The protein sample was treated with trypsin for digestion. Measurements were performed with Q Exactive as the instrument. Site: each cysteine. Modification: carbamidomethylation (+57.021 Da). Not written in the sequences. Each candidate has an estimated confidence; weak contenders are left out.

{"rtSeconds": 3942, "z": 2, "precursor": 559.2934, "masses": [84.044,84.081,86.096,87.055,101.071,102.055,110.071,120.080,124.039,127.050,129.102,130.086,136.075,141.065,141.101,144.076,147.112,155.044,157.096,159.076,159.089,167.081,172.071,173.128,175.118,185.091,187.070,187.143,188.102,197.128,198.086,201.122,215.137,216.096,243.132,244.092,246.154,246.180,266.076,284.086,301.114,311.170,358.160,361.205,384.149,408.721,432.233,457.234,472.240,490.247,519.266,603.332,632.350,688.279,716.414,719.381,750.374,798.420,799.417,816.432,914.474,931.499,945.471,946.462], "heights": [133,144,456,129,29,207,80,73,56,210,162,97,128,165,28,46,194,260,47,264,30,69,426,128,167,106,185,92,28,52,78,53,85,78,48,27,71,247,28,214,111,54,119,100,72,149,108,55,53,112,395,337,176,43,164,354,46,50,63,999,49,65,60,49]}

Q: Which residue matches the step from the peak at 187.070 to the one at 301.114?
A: The spacing comes out at 114.044. That corresponds to asparagine (N), residue mass 114.043.

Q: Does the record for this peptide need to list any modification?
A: No, none.

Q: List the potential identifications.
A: GENTILEDVK (strong, 90%)

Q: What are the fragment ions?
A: 84.044 (imm E-H2O), 84.081 (imm K-NH3), 86.096 (imm L/I), 87.055 (imm N), 102.055 (imm E), 129.102 (y1-H2O), 130.086 (y1-NH3), 147.112 (y1), 159.076 (a2), 187.070 (b2), 246.180 (y2), 284.086 (b3-NH3), 301.114 (b3), 358.160 (LED internal), 361.205 (y3), 384.149 (b4-H2O), 472.240 (y4-H2O), 490.247 (y4), 603.332 (y5), 716.414 (y6), 914.474 (y8-NH3), 931.499 (y8)